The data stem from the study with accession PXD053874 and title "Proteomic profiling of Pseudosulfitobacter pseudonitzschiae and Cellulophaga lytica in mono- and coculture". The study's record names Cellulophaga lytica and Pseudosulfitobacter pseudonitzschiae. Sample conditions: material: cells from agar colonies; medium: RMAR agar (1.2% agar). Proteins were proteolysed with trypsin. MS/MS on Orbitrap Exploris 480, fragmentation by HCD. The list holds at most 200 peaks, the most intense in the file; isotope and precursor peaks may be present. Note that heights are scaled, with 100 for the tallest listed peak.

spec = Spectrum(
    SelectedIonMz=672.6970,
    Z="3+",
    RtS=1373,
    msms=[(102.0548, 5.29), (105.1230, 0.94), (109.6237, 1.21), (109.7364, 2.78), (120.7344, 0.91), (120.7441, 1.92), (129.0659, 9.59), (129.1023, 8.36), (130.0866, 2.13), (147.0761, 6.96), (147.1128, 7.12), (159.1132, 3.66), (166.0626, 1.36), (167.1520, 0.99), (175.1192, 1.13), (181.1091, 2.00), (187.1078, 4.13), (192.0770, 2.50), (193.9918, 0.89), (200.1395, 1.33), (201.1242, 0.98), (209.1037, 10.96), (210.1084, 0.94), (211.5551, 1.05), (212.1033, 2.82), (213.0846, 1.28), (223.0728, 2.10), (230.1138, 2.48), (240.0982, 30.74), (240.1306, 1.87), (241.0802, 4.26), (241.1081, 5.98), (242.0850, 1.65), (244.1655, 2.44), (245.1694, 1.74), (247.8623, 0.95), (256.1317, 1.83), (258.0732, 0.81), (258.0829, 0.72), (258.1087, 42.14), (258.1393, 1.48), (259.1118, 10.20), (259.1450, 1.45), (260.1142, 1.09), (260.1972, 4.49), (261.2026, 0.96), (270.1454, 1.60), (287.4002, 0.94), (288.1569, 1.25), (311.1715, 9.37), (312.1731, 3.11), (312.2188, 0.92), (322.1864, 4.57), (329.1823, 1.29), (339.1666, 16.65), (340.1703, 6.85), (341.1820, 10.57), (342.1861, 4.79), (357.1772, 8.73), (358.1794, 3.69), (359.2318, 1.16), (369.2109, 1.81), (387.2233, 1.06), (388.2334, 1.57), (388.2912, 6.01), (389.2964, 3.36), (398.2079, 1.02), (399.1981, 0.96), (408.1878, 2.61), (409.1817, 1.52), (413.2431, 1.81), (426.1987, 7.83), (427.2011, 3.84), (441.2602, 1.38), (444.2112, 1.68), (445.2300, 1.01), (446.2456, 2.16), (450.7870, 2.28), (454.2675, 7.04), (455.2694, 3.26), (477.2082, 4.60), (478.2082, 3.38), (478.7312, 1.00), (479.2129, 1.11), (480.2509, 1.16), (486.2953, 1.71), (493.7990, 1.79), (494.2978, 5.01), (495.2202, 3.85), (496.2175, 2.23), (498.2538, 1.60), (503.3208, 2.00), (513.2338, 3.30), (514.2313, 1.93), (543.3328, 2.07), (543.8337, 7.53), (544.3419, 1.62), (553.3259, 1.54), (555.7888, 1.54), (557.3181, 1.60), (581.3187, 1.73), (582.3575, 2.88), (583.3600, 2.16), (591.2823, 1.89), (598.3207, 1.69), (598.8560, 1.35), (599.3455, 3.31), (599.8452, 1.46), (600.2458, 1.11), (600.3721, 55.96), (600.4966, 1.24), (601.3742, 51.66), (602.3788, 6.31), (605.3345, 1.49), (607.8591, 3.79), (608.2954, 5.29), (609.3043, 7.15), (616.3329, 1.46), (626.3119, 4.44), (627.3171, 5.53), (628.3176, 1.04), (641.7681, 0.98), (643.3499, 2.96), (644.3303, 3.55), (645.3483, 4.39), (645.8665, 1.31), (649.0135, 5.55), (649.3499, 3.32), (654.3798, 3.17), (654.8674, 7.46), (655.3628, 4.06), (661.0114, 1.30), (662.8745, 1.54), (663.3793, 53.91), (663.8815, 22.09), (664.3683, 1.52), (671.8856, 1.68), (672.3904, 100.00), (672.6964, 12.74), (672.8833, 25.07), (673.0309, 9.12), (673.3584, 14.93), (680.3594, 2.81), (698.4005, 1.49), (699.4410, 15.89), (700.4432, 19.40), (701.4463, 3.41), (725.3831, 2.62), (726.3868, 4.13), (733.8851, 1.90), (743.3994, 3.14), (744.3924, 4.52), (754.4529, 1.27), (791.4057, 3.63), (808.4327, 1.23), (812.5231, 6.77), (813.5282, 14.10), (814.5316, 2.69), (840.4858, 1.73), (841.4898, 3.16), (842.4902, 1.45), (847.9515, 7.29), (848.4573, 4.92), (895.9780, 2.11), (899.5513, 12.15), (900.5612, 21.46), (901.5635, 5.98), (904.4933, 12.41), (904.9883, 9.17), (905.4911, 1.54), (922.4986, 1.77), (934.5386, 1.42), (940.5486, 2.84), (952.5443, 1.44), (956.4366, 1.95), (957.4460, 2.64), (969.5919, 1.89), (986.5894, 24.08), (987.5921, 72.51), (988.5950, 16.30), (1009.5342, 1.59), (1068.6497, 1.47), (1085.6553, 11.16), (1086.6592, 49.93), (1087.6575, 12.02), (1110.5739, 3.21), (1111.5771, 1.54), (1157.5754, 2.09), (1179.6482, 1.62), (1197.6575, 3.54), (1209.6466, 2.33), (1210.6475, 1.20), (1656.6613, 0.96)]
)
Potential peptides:
1. AHLLDEKVTSNKNMFIR - 0.90
Calculated monoisotopic mass: 2015.0622 Da
Mass error: +3.4 ppm
Share of listed intensity explained: 10%
Bond coverage: 11 of 16
Source protein: Sulfite oxidase (Celly_3002, F0RCT7)
Protein's organism: Cellulophaga lytica
Measured neutral mass: 2015.069 Da
Peak annotations: y1 (175.1192) | y5 (680.3594) | y7 (922.4986) | y8 (1009.5342) | y9 (1110.5739) | y9^2 (555.7888) | y10 (1209.6466) | y10^2 (605.3345) | y12^2 (733.8851) | y14^2 (847.9515) | y15^2 (904.4933) | y16^3 (649.0135) | b2 (209.1037) | b3 (322.1864) | b14^2 (791.4057) | y12-17^2 (725.3831) | y15-17^2 (895.9780) | a2 (181.1091) | precursor^3 (672.6964) | imm. E (102.0548) | b2 iso1 (210.1084) | y16^3 iso1 (649.3499) | precursor^3 iso1 (673.0309) | y14^2 iso1 (848.4573) | y15^2 iso1 (904.9883) | y15^2 iso2 (905.4911) | y9 iso1 (1111.5771) | y10 iso1 (1210.6475)
Likely also present: EQVSSLVPDKIK [z=2] - y1 (147.1128) | b2 (258.1087) | y2 (260.1972) | b3 (357.1772) | y3 (388.2912) | b4 (444.2112) | y4 (503.3208) | y5 (600.3721) | b6 (644.3303) | y6 (699.4410) | b7 (743.3994) | y7 (812.5231) | y9 (986.5894) | y10 (1085.6553)